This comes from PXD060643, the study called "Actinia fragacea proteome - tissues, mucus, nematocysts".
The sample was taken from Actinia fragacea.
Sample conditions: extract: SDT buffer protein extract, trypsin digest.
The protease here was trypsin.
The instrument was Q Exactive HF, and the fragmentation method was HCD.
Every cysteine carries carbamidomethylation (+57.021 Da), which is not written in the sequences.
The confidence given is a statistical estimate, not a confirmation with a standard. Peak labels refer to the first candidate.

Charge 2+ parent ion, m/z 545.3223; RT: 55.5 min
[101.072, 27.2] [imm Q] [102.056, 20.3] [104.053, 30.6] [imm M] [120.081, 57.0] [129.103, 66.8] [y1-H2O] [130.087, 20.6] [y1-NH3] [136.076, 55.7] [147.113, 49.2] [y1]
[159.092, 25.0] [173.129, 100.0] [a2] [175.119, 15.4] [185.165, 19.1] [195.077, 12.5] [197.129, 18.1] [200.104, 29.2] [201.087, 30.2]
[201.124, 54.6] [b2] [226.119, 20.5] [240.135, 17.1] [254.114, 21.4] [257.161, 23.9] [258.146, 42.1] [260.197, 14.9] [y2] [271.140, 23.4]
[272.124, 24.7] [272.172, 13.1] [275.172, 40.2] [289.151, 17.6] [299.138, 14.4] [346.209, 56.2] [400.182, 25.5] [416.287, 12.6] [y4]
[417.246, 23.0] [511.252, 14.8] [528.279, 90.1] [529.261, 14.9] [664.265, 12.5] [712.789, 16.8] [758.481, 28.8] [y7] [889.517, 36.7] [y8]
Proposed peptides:
* SLMTQLGVLK - 0.99
PTMs: none
Precursor mass error: +3.4 ppm
From protein: Uncharacterized methyltransferase C25B8.09-like (LOC116289902, A0A6P8HJD3)
Residues: 31-40
Order not fixed by the main ion series: S1-L2, T4-L6, G7-V8